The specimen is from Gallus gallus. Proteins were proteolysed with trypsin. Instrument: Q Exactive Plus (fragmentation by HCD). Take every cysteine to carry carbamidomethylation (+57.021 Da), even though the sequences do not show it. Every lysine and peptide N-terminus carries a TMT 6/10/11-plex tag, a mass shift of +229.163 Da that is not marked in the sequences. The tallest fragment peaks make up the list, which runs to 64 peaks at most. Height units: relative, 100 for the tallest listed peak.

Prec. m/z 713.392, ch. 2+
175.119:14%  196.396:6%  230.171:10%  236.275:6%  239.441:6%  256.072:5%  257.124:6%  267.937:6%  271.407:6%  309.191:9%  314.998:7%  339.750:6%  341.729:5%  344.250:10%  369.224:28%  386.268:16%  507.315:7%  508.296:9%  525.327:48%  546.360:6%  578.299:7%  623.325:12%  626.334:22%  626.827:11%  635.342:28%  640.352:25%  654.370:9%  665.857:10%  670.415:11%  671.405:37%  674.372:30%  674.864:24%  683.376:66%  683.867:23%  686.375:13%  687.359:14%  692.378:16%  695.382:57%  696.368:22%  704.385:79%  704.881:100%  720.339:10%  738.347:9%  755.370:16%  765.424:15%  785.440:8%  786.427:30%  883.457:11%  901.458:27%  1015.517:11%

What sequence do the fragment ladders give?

The precursor m/z of 713.392 at charge 2+ translates to a neutral mass of 1424.769 Da.

Beginning at water plus a proton (19.018), read the y ions from the C-terminus:
y1 175.119: +156.101 = R
y3 369.224: +194.105 = perhaps P + P
y4 525.327: +156.103 = R
y5 640.352: +115.025 = D
y6 755.370: +115.018 = D
Step from the final y ion to the whole peptide (MH+): 670.41 = a stretch of undetermined residues

b series, N-terminal end first, starting from the mass of a proton (1.007):
b1 386.268: +385.261 = R with the terminal +229.16
b 671.405: +285.137 = possibly E + R, or V + W (order not shown)
b 786.427: +115.022 = D
b 901.458: +115.031 = D

Combined: R<gap 285.137>DDR<gap 194.105>R. These steps give only the mass of each gap.

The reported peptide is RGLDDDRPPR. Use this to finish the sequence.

Gap 285.137 -> GLD (285.132)
Gap 194.105 -> PP (194.106)
Total: 1424.769 Da calculated, 1424.769 Da from the precursor.

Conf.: 99%
Labelled peaks:
175.119: y1
230.171: cleaved tag
369.224: y3
386.268: b1
507.315: y4-H2O
508.296: y4-NH3
525.327: y4
623.325: y5-NH3
626.334: b9^2
640.352: y5
654.370: b4-NH3
671.405: b4
704.385: p-H2O^2
704.881: p-NH3^2
738.347: y6-NH3
755.370: y6
786.427: b5
883.457: b6-H2O
901.458: b6